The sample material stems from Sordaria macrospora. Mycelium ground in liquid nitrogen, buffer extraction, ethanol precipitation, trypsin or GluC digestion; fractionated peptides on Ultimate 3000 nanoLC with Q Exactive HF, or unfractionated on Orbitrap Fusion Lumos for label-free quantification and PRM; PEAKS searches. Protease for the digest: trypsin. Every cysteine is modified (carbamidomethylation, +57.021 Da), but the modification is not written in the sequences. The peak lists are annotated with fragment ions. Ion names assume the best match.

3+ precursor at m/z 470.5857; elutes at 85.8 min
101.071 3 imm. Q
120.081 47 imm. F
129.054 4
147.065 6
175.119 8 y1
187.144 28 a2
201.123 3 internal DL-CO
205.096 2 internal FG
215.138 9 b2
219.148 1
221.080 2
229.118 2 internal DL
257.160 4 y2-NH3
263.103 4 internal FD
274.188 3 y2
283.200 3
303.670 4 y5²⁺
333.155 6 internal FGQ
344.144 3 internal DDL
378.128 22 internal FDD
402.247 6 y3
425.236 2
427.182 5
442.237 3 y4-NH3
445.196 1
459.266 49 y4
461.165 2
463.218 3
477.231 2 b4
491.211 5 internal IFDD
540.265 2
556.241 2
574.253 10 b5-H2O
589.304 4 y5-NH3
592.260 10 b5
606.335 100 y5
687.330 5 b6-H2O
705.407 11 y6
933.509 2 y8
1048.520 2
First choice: TIFDDLVFGQVR
Estimated confidence: 99%
Not ruled out: n/a
Modifications: none; Molecular formula: C65H100N16O19; Mass error: +0.1 ppm; Backbone bonds with an ion: 9 of 11; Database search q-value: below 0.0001; From protein: AMP-dependent synthetase/ligase domain-containing protein (SMACR_06345, A0A8S8ZZZ0); Species: Sordaria macrospora